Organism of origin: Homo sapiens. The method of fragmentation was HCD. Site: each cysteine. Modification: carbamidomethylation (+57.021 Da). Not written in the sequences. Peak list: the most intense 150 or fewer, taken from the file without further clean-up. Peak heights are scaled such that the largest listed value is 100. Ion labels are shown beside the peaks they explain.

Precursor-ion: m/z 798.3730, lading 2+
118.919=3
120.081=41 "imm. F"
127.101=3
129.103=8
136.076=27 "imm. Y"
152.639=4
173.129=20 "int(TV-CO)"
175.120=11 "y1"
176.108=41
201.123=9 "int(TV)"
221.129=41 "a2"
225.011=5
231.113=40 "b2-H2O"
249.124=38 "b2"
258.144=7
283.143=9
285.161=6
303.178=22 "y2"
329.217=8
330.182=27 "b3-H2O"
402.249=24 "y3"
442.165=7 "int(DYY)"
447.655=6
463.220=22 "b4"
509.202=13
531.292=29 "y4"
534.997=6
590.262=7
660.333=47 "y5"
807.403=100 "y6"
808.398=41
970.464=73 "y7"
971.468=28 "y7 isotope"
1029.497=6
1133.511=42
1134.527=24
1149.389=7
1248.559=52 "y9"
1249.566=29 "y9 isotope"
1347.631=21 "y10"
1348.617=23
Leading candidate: FTVDYYFEEVQR
Conf.: confident, 99%
Theoretical neutral mass: 1594.7304 Da | Precursor mass error: +0.7 ppm | Bond coverage: 10 of 11 | Source protein: Copine-7 (CPNE7, Q9UBL6) | Organism: Homo sapiens | Order not fixed by the main ion series: F1-T2